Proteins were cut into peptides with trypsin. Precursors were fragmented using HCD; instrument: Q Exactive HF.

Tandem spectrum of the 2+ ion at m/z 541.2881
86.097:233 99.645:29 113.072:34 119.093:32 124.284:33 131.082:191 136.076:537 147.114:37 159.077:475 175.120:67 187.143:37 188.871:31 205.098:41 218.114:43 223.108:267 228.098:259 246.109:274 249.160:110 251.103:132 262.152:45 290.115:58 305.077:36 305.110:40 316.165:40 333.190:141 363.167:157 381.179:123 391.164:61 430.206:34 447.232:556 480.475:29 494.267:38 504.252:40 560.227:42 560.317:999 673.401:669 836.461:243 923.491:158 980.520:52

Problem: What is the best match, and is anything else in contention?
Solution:
  TGSYLINASR	very high

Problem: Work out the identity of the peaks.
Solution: y1 175.120; y2 262.152; y3 333.190; y4 447.232; y5 560.317; y6 673.401; y7 836.461; y8 923.491; y9 980.520; b2 159.077; b3 246.109; y3-NH3 316.165; y4-NH3 430.206; b3-H2O 228.098; b4-H2O 391.164; b5-H2O 504.252; a2 131.082; a3 218.114; SY-CO internal 223.108; SY internal 251.103; immonium L/I 86.097; immonium Y 136.076

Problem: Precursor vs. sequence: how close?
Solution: The theoretical value, m/z 541.2855, yields a relative error of +4.9 ppm.

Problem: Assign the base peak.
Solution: That's y5 at m/z 560.317, in other words the last 5 residues (INASR), charge 1+.

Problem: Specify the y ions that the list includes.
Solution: y1, y2, y3, y4, y5, y6, y7, y8 and y9.

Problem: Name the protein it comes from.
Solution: 2-oxoglutarate reductase (SMACR_04507, A0A8S8ZX46), residues 276 to 285.